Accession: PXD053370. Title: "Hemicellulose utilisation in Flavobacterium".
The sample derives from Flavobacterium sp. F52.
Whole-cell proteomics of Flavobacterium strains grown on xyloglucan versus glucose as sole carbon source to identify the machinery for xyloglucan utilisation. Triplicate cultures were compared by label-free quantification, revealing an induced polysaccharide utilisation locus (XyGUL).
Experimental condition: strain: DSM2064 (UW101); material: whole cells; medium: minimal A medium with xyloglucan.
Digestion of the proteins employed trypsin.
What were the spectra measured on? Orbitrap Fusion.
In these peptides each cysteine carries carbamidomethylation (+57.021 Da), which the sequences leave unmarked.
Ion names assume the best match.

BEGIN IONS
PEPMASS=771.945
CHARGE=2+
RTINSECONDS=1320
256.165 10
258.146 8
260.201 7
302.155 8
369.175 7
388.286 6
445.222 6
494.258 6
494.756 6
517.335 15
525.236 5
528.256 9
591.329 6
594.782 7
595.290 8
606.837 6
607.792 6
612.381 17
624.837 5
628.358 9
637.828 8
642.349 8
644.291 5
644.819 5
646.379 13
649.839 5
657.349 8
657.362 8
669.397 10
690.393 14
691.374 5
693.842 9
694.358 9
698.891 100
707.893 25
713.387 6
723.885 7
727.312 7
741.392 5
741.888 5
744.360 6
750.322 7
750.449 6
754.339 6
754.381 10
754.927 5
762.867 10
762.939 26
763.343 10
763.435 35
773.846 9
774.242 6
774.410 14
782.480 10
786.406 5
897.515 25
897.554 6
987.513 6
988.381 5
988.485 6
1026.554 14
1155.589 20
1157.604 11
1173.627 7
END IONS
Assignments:
| m/z | ion |
|---|---|
| 260.201 | y2 +IK |
| 388.286 | y3 +K |
| 517.335 | y4 +E |
| 646.379 | y5 +E |
| 612.381 | b6 |
| 669.397 | b7 +G |
| 782.480 | b8 +I |
| 897.515 | b9 +D |
| 1026.554 | b10 +E |
| 1155.589 | b11 +E |
| 642.349 | b12++ +K |
| 698.891 | b13++ +I |
| 628.358 | y5-H2O |
| 690.393 | b13-NH3++ |
| 762.939 | prec-H2O++ |
| 763.435 | prec-NH3++ |
| 258.146 | internal-EK |
Best hit: RAASIIGIDEEKIK
Estimated probability: 0.99
Modified residues: none
Molecular formula: C67H119N19O22
Calculated mass: 1541.8777 Da
Backbone bonds with an ion: 8 of 13
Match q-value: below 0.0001
Neutral mass: 1541.875 Da
Stretches of unproven order: R1-I6